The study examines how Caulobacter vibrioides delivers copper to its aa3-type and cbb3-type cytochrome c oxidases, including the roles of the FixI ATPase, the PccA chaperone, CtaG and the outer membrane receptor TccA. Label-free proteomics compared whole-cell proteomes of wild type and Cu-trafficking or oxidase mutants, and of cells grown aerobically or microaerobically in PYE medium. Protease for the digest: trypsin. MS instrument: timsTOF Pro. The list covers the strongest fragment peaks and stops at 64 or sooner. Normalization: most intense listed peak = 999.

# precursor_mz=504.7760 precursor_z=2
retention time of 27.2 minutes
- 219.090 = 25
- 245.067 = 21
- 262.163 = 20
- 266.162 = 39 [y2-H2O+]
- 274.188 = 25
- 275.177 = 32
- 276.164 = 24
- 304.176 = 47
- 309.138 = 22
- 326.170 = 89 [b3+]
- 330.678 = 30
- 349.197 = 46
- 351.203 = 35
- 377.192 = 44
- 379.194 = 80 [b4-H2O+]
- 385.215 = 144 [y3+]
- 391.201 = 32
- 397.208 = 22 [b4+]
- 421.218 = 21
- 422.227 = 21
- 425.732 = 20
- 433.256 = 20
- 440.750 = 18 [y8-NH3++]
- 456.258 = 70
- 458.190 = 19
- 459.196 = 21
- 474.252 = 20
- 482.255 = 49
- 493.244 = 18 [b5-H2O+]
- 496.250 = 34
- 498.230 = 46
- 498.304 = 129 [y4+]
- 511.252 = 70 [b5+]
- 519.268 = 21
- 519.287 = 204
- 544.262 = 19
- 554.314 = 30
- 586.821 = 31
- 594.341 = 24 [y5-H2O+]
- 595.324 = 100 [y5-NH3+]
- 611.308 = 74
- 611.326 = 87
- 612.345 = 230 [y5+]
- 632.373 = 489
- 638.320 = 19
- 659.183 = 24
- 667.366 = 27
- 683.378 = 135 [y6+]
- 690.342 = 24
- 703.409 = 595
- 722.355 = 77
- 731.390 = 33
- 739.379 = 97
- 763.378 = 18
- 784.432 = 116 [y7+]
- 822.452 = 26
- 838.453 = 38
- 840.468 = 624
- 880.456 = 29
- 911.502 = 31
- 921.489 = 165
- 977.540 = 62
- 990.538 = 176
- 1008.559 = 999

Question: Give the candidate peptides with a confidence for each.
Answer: [Gln->pyro-Glu]-QLTANLTHK (confidence 0.99)

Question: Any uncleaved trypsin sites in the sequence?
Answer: Missed sites: 0.

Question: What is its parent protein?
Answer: Ferrichrome-iron receptor (CCNA_01856, A0A0H3C999), residues 327 to 335.